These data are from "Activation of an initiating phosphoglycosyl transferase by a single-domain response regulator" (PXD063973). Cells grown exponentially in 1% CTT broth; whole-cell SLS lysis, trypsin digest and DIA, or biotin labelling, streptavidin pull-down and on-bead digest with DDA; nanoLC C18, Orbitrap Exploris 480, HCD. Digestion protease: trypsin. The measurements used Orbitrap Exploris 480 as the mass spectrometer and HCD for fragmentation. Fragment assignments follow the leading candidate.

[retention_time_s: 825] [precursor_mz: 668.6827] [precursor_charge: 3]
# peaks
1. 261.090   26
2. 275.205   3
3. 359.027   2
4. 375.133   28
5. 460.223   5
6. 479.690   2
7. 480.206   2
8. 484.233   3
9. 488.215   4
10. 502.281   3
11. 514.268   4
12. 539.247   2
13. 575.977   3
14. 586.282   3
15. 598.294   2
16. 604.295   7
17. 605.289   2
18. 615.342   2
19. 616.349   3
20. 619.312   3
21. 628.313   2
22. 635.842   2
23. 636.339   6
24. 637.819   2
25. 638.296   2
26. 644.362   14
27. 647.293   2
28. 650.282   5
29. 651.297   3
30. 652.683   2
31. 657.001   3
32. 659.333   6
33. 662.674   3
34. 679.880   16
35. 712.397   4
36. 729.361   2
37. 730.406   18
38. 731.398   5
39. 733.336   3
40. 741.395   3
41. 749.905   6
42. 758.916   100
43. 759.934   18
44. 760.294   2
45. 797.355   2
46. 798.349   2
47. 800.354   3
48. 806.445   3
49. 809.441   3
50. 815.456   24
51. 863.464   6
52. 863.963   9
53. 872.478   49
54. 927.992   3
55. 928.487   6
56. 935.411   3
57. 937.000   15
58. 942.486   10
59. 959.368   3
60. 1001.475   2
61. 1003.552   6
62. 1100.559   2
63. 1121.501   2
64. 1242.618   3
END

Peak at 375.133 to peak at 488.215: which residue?
The residue mass of leucine or isoleucine (L/I) is 113.084, which matches the gap of 113.082.

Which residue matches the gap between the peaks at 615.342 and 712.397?
They sit 97.055 apart, and that matches proline (P) (residue mass 97.053).

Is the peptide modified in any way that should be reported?
No reportable modification.

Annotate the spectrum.
261.09 b(2), 275.21 y(2), 375.13 b(3), 460.22 a(4), 488.22 b(4), 502.28 y(10)++, 598.29 b(12)++, 615.34 y(6), 635.84 y(13)-NH3++, 637.82 b(13)-H2O++, 644.36 y(13)++, 662.67 parent-H2O+++, 679.88 y(14)++, 712.40 y(7), 730.41 y(15)++, 749.91 y(16)-H2O++, 758.92 y(16)++, 806.45 y(17)-H2O++, 809.44 y(8), 815.46 y(17)++, 863.46 y(18)-H2O++, 863.96 y(18)-NH3++, 872.48 y(18)++, 927.99 y(19)-H2O++, 928.49 y(19)-NH3++, 937.00 y(19)++, 1001.48 b(10), 1003.55 y(10)

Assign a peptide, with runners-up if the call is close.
{"MENLGTAGARPPPPPGGEKK": "firm, 99%"}

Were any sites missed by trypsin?
1 altogether: after K19.